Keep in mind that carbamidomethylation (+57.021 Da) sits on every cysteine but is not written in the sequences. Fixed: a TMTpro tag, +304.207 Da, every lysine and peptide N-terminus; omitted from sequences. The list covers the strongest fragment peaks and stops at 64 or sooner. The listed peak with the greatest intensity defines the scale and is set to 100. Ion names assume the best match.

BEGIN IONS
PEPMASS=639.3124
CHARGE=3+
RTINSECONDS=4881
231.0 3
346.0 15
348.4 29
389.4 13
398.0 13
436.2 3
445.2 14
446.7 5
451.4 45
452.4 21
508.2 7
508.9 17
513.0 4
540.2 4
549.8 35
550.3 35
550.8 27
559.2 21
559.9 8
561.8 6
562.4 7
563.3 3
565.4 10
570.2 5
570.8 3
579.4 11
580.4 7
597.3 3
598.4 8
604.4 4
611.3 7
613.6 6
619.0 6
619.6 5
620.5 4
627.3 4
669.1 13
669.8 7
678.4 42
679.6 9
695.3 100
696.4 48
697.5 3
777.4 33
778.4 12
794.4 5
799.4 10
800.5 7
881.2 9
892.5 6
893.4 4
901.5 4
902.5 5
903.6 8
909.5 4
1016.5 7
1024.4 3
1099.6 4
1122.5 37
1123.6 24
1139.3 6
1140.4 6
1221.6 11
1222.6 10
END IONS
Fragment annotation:
ion	m/z
y6²⁺	348.4
b4²⁺	389.4
y7²⁺	398.0
b1	436.2
y12³⁺	451.4
b2	565.4
y10²⁺	570.2
y5	598.4
b3	678.4
b3 13C	679.6
y6	695.3
y6 13C	696.4
b4 or b11²⁺	777.4
y7	794.4
b13²⁺	881.2
b5	892.5
b5 13C	893.4
y8	909.5
y9	1024.4
b7	1122.5
b7 13C	1123.6
y10	1139.3
b8	1221.6
b8 13C	1222.6
Assignment: MEIVDDDVPSFHAH
Probability correct: 0.99
Chemical formula: C78[13C]7H127N19[15N]2O27S; Monoisotopic mass: 1914.9107 Da; Precursor error: +2.5 ppm; Intensity explained: 56%; Taxon: Mus musculus; Observed mass: 1914.915 Da; Termini: one end was not made by the enzyme

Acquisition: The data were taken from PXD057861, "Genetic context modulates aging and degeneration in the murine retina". Source species: Mus musculus. Sample details: material: retina; mixed conditions: nine mouse strains at 4, 12 and 18 months, both sexes, plus pooled carrier channel. Enzymatic digestion was performed using trypsin. Data were collected with CID fragmentation on Orbitrap Eclipse. Fragment tolerance: 0.5 m/z.